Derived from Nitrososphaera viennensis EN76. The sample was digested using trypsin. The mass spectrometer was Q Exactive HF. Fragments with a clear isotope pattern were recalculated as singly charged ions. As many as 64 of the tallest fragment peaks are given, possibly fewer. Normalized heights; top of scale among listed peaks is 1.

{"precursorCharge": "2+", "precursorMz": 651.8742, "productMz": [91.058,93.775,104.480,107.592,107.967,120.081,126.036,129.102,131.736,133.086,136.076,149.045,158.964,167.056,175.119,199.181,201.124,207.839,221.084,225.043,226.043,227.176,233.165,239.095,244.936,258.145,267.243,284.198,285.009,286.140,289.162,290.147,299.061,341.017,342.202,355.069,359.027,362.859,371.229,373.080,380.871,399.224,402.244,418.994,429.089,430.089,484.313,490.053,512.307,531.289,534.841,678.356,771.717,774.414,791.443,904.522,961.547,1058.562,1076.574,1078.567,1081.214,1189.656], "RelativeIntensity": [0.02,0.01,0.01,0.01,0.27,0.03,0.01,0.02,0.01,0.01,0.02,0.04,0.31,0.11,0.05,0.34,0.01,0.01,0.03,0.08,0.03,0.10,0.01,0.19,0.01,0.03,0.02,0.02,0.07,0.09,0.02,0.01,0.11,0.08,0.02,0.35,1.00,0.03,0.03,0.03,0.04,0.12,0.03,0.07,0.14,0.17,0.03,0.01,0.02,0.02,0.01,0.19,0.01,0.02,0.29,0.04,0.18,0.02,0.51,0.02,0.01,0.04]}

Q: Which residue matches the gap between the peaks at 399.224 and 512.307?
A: With a residue mass of 113.084, leucine or isoleucine (L/I) matches the gap of 113.083.

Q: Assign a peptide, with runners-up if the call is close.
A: IIDGIIFELNR
Estimated confidence: 99%

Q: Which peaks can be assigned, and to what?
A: 120.081 (F immonium); 175.119 (y1); 199.181 (a2); 227.176 (b2); 284.198 (internal-GII); 286.140 (internal-IDG); 289.162 (y2); 342.202 (b3); 371.229 (a4); 399.224 (b4); 402.244 (y3); 484.313 (a5); 512.307 (b5); 531.289 (y4); 678.356 (y5); 774.414 (y6-NH3); 791.443 (y6); 904.522 (y7); 961.547 (y8); 1058.562 (y9-H2O); 1076.574 (y9); 1189.656 (y10)

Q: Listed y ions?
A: y1, y2, y3, y4, y5, y6, y7, y8, y9 and y10.

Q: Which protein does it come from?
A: Uncharacterized protein (NVIE_027010, A0A060HNE0), residues 20 to 30.

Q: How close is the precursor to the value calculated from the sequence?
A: The m/z calculates to 651.8744, so the error is -0.4 ppm.

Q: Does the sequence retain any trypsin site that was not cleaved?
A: No.